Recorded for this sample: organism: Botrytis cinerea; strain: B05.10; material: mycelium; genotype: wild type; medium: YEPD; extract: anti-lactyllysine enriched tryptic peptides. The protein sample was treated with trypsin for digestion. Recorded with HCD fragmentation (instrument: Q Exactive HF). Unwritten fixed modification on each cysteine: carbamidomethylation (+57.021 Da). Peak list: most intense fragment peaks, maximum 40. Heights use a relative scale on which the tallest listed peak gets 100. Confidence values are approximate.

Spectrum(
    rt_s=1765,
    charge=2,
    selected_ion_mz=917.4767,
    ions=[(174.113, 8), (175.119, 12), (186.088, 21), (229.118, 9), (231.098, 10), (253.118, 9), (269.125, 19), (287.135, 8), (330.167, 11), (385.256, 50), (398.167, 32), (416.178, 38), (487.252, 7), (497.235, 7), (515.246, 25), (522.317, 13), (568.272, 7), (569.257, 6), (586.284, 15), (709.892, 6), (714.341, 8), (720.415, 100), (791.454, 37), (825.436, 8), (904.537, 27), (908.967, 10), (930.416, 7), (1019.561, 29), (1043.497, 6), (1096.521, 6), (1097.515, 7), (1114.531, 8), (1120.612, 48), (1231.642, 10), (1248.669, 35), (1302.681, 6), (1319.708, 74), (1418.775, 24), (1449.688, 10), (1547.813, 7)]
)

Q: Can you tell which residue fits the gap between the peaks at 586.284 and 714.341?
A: Observed 128.057, residue mass 128.059, matched to glutamine (Q).

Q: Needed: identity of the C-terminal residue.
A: Arginine, written R.

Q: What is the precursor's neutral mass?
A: 1832.939 Da [(m/z − 1.00728) × 2].

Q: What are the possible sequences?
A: NATEVAQTDLAPTHPIR (99%)

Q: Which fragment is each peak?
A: 175.119 y1; 186.088 b2; 229.118 EV internal; 231.098 TE internal; 269.125 b3-H2O; 287.135 b3; 330.167 TEV internal; 385.256 y3; 398.167 b4-H2O; 416.178 b4; 487.252 a5; 497.235 b5-H2O; 515.246 b5; 522.317 y4; 568.272 b6-H2O; 569.257 b6-NH3; 586.284 b6; 709.892 y13^2+; 714.341 b7; 720.415 y6; 791.454 y7; 904.537 y8; 908.967 prec-NH3^2+; 930.416 b9; 1019.561 y9; 1043.497 b10; 1096.521 b11-H2O; 1097.515 b11-NH3; 1114.531 b11; 1120.612 y10; 1231.642 y11-NH3; 1248.669 y11; 1302.681 y12-NH3; 1319.708 y12; 1418.775 y13; 1449.688 b14; 1547.813 y14

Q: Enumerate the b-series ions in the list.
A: b2, b3, b4, b5, b6, b7, b9, b10, b11 and b14.